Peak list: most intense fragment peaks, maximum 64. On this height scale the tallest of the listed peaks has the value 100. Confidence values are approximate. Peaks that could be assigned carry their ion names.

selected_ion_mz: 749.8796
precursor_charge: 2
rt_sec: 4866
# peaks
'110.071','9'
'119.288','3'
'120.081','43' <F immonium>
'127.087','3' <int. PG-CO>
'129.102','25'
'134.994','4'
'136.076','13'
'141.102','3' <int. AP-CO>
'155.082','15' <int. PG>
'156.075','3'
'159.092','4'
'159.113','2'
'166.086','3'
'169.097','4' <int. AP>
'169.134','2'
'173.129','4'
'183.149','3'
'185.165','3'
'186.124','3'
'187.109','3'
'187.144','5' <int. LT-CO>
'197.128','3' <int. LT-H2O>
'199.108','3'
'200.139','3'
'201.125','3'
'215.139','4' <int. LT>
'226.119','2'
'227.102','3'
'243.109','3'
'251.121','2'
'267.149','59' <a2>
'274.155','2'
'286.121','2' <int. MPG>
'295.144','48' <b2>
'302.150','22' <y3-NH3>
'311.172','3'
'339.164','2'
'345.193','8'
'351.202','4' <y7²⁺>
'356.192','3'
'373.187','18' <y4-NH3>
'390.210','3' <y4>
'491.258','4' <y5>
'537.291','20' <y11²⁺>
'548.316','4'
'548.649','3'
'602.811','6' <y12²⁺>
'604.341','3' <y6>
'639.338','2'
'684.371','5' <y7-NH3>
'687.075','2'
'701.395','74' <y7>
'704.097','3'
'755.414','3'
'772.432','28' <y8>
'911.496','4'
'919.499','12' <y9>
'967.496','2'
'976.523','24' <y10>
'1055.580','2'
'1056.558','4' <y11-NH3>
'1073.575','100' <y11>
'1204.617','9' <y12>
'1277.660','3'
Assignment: FFMPGFAPLTARGS 99%
Formula: C71H103N17O17S; Monoisotopic mass: 1497.7439 Da; Mass error: +0.5 ppm; Cleavages seen: 9 of 13; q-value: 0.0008

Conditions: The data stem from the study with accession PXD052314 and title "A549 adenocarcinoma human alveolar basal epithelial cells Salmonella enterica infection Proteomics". Organisms in this study: Escherichia coli and Homo sapiens. Conditions of this sample: strain: A549; material: cells. Digestion enzyme: none used. Instrument and fragmentation method: Orbitrap Exploris 480, HCD.